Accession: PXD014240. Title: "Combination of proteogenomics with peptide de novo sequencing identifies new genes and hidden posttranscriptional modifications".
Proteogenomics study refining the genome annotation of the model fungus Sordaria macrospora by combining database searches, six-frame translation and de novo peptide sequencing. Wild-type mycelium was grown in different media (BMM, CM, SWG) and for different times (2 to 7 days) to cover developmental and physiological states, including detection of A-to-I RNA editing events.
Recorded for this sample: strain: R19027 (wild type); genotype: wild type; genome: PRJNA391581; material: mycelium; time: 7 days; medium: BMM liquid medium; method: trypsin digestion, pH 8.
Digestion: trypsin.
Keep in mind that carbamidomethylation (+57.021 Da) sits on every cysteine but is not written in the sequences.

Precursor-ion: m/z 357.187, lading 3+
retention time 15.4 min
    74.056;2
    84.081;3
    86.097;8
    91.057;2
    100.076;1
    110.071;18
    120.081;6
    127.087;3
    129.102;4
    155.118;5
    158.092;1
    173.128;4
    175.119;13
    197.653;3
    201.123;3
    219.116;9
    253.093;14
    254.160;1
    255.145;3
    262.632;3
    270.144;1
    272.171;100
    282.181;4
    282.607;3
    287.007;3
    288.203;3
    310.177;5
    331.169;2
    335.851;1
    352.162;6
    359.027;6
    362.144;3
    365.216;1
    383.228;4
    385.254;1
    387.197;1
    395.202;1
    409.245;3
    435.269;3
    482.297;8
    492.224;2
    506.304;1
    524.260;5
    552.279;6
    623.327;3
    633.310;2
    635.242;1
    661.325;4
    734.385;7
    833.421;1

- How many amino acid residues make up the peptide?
  The peptide has 9 residues.

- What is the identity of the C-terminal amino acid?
  R = arginine.

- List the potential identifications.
  M(ox)VSLVHDPR
Confidence in the match: 99%

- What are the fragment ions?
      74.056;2 [?]
    84.081;3 [?]
    86.097;8 [immonium L/I]
    91.057;2 [?]
    100.076;1 [?]
    110.071;18 [immonium H]
    120.081;6 [?]
    127.087;3 [?]
    129.102;4 [?]
    155.118;5 [?]
    158.092;1 [y1-17]
    173.128;4 [int SL-28]
    175.119;13 [y1]
    197.653;3 [?]
    201.123;3 [int SL]
    219.116;9 [a2]
    253.093;14 [int HD]
    254.160;1 [y2-18]
    255.145;3 [y2-17]
    262.632;3 [y4^2]
    270.144;1 [b3-64]
    272.171;100 [y2]
    282.181;4 [?]
    282.607;3 [?]
    287.007;3 [?]
    288.203;3 [?]
    310.177;5 [?]
    331.169;2 [?]
    335.851;1 [parent-64^3]
    352.162;6 [int VHD]
    359.027;6 [?]
    362.144;3 [?]
    365.216;1 [?]
    383.228;4 [b4-64]
    385.254;1 [?]
    387.197;1 [y3]
    395.202;1 [?]
    409.245;3 [?]
    435.269;3 [?]
    482.297;8 [b5-64]
    492.224;2 [?]
    506.304;1 [?]
    524.260;5 [y4]
    552.279;6 [?]
    623.327;3 [y5]
    633.310;2 [?]
    635.242;1 [?]
    661.325;4 [?]
    734.385;7 [b7-64]
    833.421;1 [?]

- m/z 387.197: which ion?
  m/z 387.197 is assigned as y3, that is, the last 3 residues (DPR), charge 1+.

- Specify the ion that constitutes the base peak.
  The peak at m/z 272.171 is assigned to y2, which represents the last 2 residues (PR), charge 1+.

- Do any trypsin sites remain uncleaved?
  Missed cleavages: none.

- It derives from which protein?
  Cysteine proteinase 1, mitochondrial (SMACR_01602, A0A8S9A574), residues 325 to 333.